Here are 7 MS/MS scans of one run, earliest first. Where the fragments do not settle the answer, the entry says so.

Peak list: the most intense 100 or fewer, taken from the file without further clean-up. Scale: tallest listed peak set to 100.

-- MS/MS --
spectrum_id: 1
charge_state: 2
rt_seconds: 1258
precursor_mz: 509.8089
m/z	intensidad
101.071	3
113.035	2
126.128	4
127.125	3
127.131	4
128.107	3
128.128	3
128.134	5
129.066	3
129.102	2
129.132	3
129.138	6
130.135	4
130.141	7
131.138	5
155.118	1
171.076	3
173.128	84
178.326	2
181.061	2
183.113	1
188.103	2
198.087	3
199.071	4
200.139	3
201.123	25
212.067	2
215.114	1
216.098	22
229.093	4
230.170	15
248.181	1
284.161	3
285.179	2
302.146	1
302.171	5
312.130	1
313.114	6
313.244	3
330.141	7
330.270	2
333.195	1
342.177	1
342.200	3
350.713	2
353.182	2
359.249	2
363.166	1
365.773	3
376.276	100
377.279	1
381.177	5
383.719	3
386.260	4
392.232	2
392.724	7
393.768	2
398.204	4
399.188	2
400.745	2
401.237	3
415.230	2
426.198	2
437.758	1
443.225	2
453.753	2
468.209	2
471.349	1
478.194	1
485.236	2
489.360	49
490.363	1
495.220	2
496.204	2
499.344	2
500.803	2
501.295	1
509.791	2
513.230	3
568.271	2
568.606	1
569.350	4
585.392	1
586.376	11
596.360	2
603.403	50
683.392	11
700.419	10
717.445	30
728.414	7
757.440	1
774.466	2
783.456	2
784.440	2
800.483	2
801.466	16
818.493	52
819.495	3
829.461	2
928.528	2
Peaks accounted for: 376.28 is y1 +K(+229.16), 489.36 is y2 +L, 603.40 is y3 +N, 717.45 is y4 +N, 818.49 is y5 +T, 201.12 is b2 +TV, 302.17 is b3 +T, 359.25 is y1-17, 471.35 is y2-18, 585.39 is y3-18, 586.38 is y3-17, 700.42 is y4-17, 350.71 is y4-17^2, 800.48 is y5-18, 801.47 is y5-17, 400.75 is y5-18^2, 401.24 is y5-17^2, 183.11 is b2-18, 284.16 is b3-18, 398.20 is b4-18, 399.19 is b4-17, 513.23 is b5-17, 173.13 is a2, 500.80 is precursor-18^2, 501.30 is precursor-17^2, 188.10 is int TN-28, 198.09 is int TN-18, 216.10 is int TN, 229.09 is int NN, 312.13 is int TNN-18, 330.14 is int TNN, 342.18 is int NNL, 443.23 is int TNNL, 230.17 is intact tag, 126.13 is reporter ion, 127.13 is reporter ion, 127.13 is reporter ion, 128.13 is reporter ion, 128.13 is reporter ion, 129.13 is reporter ion, 129.14 is reporter ion, 130.14 is reporter ion, 130.14 is reporter ion, 131.14 is reporter ion, 377.28 is y1 13C, 490.36 is y2 13C, 819.50 is y5 13C
Candidates, best first:
1) TVTNNLK(+229.16) (firm)
Chemical formula: C41[13C]4H80N11[15N]O14
Share of listed intensity explained: 81%
Order not shown by the fragments: T1-V2

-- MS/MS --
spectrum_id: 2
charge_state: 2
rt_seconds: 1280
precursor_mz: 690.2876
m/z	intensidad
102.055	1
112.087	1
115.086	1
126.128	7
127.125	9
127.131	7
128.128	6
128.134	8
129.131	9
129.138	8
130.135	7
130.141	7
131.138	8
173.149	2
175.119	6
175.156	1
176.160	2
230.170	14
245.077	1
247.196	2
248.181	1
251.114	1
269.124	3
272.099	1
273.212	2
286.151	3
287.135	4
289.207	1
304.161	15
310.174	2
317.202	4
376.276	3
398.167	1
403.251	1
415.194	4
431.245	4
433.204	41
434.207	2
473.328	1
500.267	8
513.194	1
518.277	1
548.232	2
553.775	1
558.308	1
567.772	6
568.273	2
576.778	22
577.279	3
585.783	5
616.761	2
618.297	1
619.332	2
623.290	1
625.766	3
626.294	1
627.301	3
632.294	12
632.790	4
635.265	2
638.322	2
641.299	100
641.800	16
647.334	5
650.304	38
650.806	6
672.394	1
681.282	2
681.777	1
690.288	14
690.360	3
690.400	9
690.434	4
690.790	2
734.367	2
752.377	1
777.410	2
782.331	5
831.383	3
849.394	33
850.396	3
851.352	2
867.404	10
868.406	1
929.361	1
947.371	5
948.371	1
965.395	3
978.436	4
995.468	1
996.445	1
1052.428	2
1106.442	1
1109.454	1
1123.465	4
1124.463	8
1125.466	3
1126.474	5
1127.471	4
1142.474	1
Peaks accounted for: 304.16 is y2 +RE, 433.20 is y3 +E, 548.23 is y4 +D, 635.27 is y5 +S, 782.33 is y6 +F, 317.20 is b1 +(+229.16)-S, 431.25 is b2 +N, 947.37 is b6, 616.76 is b8^2 +ER, 286.15 is y2-18, 287.14 is y2-17, 415.19 is y3-18, 851.35 is y7-98, 965.40 is y8-98, 500.27 is b3-98, 647.33 is b4-98, 734.37 is b5-98, 849.39 is b6-98, 929.36 is b6-18, 978.44 is b7-98, 567.77 is b8-98^2, 289.21 is a1, 403.25 is a2, 641.30 is precursor-98^2, 681.28 is precursor-18^2, 690.29 is precursor^2, 245.08 is int DE, 102.06 is imm(E), 112.09 is imm(R-17), 230.17 is intact tag, 126.13 is reporter ion, 127.13 is reporter ion, 127.13 is reporter ion, 128.13 is reporter ion, 128.13 is reporter ion, 129.13 is reporter ion, 129.14 is reporter ion, 130.14 is reporter ion, 130.14 is reporter ion, 131.14 is reporter ion, 434.21 is y3 13C, 568.27 is b8-98^2 13C, 641.80 is precursor-98^2 13C, 850.40 is b6-98 13C, 948.37 is b6 13C
Candidates, best first:
1) (+229.16)-SNS(+79.97)FSDERE (firm)
Chemical formula: C50[13C]4H84N14[15N]O25P
Share of listed intensity explained: 65%
Specificity: one end was not made by the enzyme
Order not shown by the fragments: none

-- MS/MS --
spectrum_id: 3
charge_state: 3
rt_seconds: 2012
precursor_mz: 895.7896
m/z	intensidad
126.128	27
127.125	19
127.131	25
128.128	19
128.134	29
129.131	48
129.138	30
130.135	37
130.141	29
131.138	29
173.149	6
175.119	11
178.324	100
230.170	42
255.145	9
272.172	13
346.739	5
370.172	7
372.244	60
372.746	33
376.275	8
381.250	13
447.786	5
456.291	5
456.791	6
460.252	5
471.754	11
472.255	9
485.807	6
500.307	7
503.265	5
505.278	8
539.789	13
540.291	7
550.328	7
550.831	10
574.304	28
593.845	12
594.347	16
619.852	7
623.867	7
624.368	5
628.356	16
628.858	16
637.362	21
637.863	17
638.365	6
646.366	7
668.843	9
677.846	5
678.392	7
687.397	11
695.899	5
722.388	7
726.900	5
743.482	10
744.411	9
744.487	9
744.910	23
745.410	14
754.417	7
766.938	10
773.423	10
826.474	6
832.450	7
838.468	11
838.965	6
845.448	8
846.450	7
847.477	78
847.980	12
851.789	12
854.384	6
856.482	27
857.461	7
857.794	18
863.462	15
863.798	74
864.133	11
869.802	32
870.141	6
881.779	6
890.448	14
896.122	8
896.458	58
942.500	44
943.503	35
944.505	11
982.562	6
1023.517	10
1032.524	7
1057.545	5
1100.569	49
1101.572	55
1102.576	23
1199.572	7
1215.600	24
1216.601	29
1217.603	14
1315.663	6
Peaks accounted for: 175.12 is y1 +R, 272.17 is y2 +P, 460.25 is y4 +ST, 845.45 is y8, 942.50 is y9 +P, 471.75 is y9^2, 1100.57 is y11 +GT, 1215.60 is y12 +N(+0.98), 381.25 is b3^2 +(+229.16)-SK(+229.16)S, 255.15 is y2-17, 743.48 is b3-18, 372.24 is b3-18^2, 456.29 is b5-18^2, 550.33 is b7-98^2, 593.85 is b8-98^2, 637.36 is b9-98^2, 744.41 is b11-98^2, 370.17 is int PGSQ, 230.17 is intact tag, 126.13 is reporter ion, 127.13 is reporter ion, 127.13 is reporter ion, 128.13 is reporter ion, 128.13 is reporter ion, 129.13 is reporter ion, 129.14 is reporter ion, 130.14 is reporter ion, 130.14 is reporter ion, 131.14 is reporter ion, 372.75 is b3-18^2 13C, 456.79 is b5-18^2 13C, 472.26 is y9^2 13C, 594.35 is b8-98^2 13C, 637.86 is b9-98^2 13C, 638.37 is b9-98^2 13C2, 744.49 is b3-18 13C, 846.45 is y8 13C, 943.50 is y9 13C, 944.51 is y9 13C2, 1101.57 is y11 13C, 1102.58 is y11 13C2, 1216.60 is y12 13C, 1217.60 is y12 13C2
Candidates, best first:
1) (+229.16)-SK(+229.16)SPAST(+79.97)SSVN(+0.98)GTPGSQLSTPR (good)
Chemical formula: C103[13C]8H188N29[15N]2O43P
Share of listed intensity explained: 52%
Order not shown by the fragments: S1-S3, P4-V10, G12-T13, G15-L18, S19-T20

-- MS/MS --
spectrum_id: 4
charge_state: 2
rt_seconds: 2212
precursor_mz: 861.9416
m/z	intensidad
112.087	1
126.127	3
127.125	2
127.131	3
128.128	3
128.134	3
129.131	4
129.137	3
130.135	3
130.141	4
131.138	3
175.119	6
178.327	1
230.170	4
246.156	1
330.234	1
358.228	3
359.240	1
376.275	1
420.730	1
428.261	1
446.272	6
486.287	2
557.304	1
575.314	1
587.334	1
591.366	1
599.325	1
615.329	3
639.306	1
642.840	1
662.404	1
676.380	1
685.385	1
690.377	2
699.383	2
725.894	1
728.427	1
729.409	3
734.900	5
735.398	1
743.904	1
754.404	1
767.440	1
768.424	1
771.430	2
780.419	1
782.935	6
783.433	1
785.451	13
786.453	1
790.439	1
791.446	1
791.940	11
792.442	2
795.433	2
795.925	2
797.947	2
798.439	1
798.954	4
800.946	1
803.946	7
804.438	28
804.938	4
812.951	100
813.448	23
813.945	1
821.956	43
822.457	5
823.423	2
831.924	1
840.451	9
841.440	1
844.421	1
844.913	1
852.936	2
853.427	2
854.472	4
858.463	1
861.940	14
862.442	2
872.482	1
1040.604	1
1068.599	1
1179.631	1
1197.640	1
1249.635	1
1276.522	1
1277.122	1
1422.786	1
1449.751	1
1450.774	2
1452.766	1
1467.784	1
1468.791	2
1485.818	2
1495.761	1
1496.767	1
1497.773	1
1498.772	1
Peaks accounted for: 175.12 is y1 +R, 246.16 is y2 +A, 359.24 is y3 +L, 358.23 is b1 +(+229.16)-Q, 486.29 is b2 +Q, 615.33 is b3 +E, 771.43 is b4 +R, 858.46 is b5 +S, 1068.60 is b7 +PL, 1197.64 is b8 +Q(+0.98), 599.33 is b8^2, 428.26 is y4-98, 557.30 is y5-98, 767.44 is y7-98, 854.47 is y8-98, 754.40 is b4-17, 840.45 is b5-18, 841.44 is b5-17, 1179.63 is b8-18, 690.38 is b10-98^2, 1450.77 is b11-98, 725.89 is b11-98^2, 330.23 is a1, 587.33 is a3, 1040.60 is a7, 812.95 is precursor-98^2, 852.94 is precursor-18^2, 853.43 is precursor-17^2, 861.94 is precursor^2, 112.09 is imm(R-17), 230.17 is intact tag, 126.13 is reporter ion, 127.13 is reporter ion, 127.13 is reporter ion, 128.13 is reporter ion, 128.13 is reporter ion, 129.13 is reporter ion, 129.14 is reporter ion, 130.14 is reporter ion, 130.14 is reporter ion, 131.14 is reporter ion, 813.45 is precursor-98^2 13C, 813.95 is precursor-98^2 13C2, 862.44 is precursor^2 13C
Candidates, best first:
1) (+229.16)-QQERSPLQ(+0.98)S(+79.97)LAR (fair)

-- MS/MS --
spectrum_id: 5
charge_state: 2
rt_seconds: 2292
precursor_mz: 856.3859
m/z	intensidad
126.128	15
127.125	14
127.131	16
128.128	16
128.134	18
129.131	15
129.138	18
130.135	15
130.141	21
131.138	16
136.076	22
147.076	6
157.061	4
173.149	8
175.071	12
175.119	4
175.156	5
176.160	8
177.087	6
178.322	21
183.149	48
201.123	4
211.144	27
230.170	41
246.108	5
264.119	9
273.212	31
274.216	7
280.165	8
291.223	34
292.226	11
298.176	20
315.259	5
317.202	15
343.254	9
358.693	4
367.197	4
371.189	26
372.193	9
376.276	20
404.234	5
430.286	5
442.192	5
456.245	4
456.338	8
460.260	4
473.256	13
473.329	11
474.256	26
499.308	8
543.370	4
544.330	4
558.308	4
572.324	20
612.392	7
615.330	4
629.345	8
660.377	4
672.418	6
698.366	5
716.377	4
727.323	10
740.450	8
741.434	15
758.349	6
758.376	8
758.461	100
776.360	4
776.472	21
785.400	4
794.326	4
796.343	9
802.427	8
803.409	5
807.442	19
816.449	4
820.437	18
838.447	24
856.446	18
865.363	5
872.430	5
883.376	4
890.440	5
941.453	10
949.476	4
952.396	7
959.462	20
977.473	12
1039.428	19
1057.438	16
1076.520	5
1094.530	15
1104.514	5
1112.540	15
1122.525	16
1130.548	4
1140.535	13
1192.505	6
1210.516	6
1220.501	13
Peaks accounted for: 177.09 is y2 +SA, 264.12 is y3 +S, 474.26 is y5 +PI, 317.20 is b1 +(+229.16)-S, 404.23 is b2 +S, 727.32 is b5 +S(+79.97)VG, 246.11 is y3-18, 456.25 is y5-18, 473.26 is b3-98, 572.32 is b4-98, 629.35 is b5-98, 716.38 is b6-98, 796.34 is b6-18, 803.41 is b7-98, 883.38 is b7-18, 890.44 is b8-98, 977.47 is b9-98, 1057.44 is b9-18, 1140.54 is b10-98, 1220.50 is b10-18, 280.17 is int PIS-18, 298.18 is int PIS, 136.08 is imm(Y), 230.17 is intact tag, 126.13 is reporter ion, 127.13 is reporter ion, 127.13 is reporter ion, 128.13 is reporter ion, 128.13 is reporter ion, 129.13 is reporter ion, 129.14 is reporter ion, 130.14 is reporter ion, 130.14 is reporter ion, 131.14 is reporter ion
Candidates, best first:
1) (+229.16)-SSS(+79.97)VGSSSSYPISSA (firm)
Chemical formula: C65[13C]4H112N16[15N]O31P
Share of listed intensity explained: 37%
Specificity: one end was not made by the enzyme
Order not shown by the fragments: S3-G5, S6-Y10, P11-I12, S14-A15

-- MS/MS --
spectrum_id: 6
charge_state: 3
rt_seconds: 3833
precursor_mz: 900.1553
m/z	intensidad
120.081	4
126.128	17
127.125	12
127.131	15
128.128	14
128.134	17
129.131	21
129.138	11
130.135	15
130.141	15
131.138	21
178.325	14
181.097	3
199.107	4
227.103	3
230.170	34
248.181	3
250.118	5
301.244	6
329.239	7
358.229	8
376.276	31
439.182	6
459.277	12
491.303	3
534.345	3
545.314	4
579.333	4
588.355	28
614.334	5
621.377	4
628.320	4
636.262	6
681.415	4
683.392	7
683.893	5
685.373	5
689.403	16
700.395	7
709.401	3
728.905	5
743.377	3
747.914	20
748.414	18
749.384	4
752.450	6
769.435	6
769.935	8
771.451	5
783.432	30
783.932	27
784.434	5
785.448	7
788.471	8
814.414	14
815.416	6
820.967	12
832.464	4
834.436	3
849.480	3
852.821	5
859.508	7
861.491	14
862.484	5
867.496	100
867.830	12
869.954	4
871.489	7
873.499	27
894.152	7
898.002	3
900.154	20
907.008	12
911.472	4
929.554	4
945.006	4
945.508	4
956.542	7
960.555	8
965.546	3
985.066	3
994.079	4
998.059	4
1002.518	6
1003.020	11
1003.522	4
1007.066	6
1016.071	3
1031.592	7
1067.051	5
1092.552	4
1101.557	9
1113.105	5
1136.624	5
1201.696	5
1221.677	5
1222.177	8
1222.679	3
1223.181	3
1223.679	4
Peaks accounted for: 376.28 is y1 +K(+229.16), 329.24 is b1 +(+229.16)-V, 545.31 is b3 +SE, 628.32 is b7^2, 749.38 is b9^2 +LE, 834.44 is b11^2 +GL, 869.95 is b12^2 +A, 985.07 is y15-17^2, 614.33 is b4-98, 743.38 is b5-98, 579.33 is b7-98^2, 700.40 is b9-98^2, 728.91 is b10-98^2, 785.45 is b11-98^2, 820.97 is b12-98^2, 871.49 is b13-98^2, 911.47 is b13-18^2, 907.01 is b14-98^2, 956.54 is b15-98^2, 1007.07 is b16-98^2, 301.24 is a1, 894.15 is precursor-17^3, 230.17 is intact tag, 126.13 is reporter ion, 127.13 is reporter ion, 127.13 is reporter ion, 128.13 is reporter ion, 128.13 is reporter ion, 129.13 is reporter ion, 129.14 is reporter ion, 130.14 is reporter ion, 130.14 is reporter ion, 131.14 is reporter ion
Candidates, best first:
1) (+229.16)-VSES(+79.97)EGK(+229.16)LEGLATAVTPNK(+229.16) via the M+1 peak (fair)

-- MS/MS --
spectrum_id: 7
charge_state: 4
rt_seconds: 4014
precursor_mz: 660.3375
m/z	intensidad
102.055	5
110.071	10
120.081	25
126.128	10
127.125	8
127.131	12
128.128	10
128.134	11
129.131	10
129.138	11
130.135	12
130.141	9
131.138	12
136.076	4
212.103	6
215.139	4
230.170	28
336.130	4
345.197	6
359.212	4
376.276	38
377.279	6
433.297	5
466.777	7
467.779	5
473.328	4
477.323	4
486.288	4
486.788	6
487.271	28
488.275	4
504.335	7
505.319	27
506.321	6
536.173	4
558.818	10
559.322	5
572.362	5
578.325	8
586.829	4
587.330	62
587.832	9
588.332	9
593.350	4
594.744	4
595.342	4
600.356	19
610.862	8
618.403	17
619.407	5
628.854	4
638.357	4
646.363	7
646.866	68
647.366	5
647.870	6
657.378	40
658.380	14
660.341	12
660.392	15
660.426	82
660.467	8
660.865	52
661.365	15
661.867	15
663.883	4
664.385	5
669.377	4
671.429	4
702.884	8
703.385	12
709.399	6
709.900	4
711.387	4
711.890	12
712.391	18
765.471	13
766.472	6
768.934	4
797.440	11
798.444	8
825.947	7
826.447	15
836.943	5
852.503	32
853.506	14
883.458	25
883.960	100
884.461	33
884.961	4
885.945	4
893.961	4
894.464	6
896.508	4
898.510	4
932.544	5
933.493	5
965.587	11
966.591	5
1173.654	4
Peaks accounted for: 376.28 is y1 +K(+229.16), 505.32 is y2 +E, 618.40 is y3 +L, 765.47 is y4 +F, 852.50 is y5 +S, 965.59 is y6 +L, 595.34 is y8^2 +SH, 709.40 is y10^2 +VE, 359.21 is b1 +(+229.16)-Q(+0.98), 487.27 is b2 +Q, 600.36 is b3 +L, 657.38 is b4 +G, 586.83 is y8-17^2, 836.94 is y13-98^2, 893.96 is y14-98^2, 572.36 is a3, 102.06 is imm(E), 110.07 is imm(H), 120.08 is imm(F), 230.17 is intact tag, 126.13 is reporter ion, 127.13 is reporter ion, 127.13 is reporter ion, 128.13 is reporter ion, 128.13 is reporter ion, 129.13 is reporter ion, 129.14 is reporter ion, 130.14 is reporter ion, 130.14 is reporter ion, 131.14 is reporter ion, 377.28 is y1 13C, 488.28 is b2 13C, 506.32 is y2 13C, 619.41 is y3 13C, 658.38 is b4 13C, 709.90 is y10^2 13C, 766.47 is y4 13C, 853.51 is y5 13C, 894.46 is y14-98^2 13C, 966.59 is y6 13C
Candidates, best first:
1) (+229.16)-Q(+0.98)QLGPNS(+79.97)GEVESHLSFLEK(+229.16) (good)
Chemical formula: C107[13C]8H183N26[15N]2O40P
Share of listed intensity explained: 39%
Order not shown by the fragments: P5-E9, V10-E11, S12-H13

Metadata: Sample organism: Mus musculus. Experimental condition: strain: C57BL/6J; material: quadriceps muscle; extract: TiO2 phosphopeptide enrichment (acetyl-lysine flow-through); sex: male; mixed groups: young, aged, aged + Corylin, pooled reference. The peptides result from digestion with trypsin. Note that the instrument was Orbitrap Fusion Lumos.